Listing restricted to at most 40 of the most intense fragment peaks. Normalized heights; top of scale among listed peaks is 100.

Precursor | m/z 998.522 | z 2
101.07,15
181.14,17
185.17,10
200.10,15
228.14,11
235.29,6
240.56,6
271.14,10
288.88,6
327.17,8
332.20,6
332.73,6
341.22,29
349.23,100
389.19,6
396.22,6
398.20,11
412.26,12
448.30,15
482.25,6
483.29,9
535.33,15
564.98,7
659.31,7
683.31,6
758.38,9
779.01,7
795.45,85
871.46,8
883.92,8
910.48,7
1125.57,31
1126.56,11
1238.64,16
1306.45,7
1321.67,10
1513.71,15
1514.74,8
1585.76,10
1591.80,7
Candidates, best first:
#1 LVQAAQM[+15.9949]LQSDPYSVPAR[+6.0201]: confident
Chemical formula: C80[13C]6H140N24O28S; Monoisotopic mass: 1995.0191 Da; Explained intensity: 72%; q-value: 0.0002; Organism: Homo sapiens
Interpreted peaks: 181.14 -> y(1) +R[+6.0201]; 349.23 -> y(3) +PA; 448.30 -> y(4) +V; 535.33 -> y(5) +S; 795.45 -> y(7) +PY; 910.48 -> y(8) +D; 1125.57 -> y(10) +QS; 1238.64 -> y(11) +L; 341.22 -> b(3) +LVQ; 412.26 -> b(4) +A; 483.29 -> b(5) +A; 758.38 -> b(7) +QM[+15.9949]; 332.20 -> y(3)-17; 185.17 -> a(2); 200.10 -> int(QA); 228.14 -> int(VQ); 271.14 -> int(QAA); 389.19 -> int(QM[+15.9949]L); 101.07 -> imm(Q)

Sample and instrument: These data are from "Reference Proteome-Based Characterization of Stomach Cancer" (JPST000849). The sample originates from Homo sapiens. Peptides were produced with trypsin as the protease. Mass spectrometer: Q Exactive. Fragmentation method: HCD.